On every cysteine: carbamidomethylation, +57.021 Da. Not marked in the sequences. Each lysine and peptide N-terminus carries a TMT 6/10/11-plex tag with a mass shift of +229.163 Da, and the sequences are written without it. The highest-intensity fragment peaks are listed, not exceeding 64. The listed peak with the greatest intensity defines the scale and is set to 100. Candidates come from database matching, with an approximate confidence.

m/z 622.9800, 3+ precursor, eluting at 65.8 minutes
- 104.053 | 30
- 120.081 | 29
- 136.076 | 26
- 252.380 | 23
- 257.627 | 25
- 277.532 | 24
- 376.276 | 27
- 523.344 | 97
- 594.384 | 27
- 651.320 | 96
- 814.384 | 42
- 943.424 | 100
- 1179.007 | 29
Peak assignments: immonium M (104.053); immonium F (120.081); immonium Y (136.076); y1 (376.276); y2 (523.344); y3 (594.384); b3 (651.320); b4 (814.384); b5 (943.424)
Candidate: EEYYEAMQAFK - secure
Modified residues: only the fixed ones
Elemental formula: C80[13C]8H129N15[15N]2O25S
Matched intensity: 82%
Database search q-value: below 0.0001
Protein match: Serotransferrin (tfa, B8JL43)
Position in protein: 315-325
Taxon: Danio rerio
Precursor neutral mass: 1865.918 Da

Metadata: This one is from Danio rerio. Conditions of this sample: material: testis; time: 21 days exposure. The digestion used trypsin. For these measurements the instrument was Q Exactive.